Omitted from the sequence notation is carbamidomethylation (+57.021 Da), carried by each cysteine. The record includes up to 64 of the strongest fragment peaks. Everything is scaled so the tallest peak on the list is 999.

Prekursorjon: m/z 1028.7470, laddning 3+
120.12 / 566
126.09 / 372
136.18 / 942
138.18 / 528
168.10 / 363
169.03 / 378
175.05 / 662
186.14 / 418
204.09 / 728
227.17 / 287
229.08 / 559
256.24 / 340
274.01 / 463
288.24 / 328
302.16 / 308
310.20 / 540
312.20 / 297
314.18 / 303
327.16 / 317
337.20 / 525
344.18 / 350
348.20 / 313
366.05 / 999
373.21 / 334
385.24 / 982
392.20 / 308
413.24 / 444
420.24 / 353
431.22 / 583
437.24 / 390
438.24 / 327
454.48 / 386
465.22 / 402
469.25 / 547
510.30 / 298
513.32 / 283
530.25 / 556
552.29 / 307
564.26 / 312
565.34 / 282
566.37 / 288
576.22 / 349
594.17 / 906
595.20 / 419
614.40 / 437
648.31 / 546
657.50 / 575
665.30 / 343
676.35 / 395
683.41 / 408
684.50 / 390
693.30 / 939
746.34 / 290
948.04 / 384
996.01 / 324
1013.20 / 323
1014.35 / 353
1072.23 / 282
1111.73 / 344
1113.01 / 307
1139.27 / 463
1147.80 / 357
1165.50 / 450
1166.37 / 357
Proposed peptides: none found
Neutral mass: 3083.219 Da

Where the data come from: The biological material was derived from Homo sapiens. The sample: material: fresh frozen brain tissue; clinical group: normal brain. Acquisition instrument: Orbitrap Fusion Lumos. Expect fragment mass errors of up to 0.5 m/z.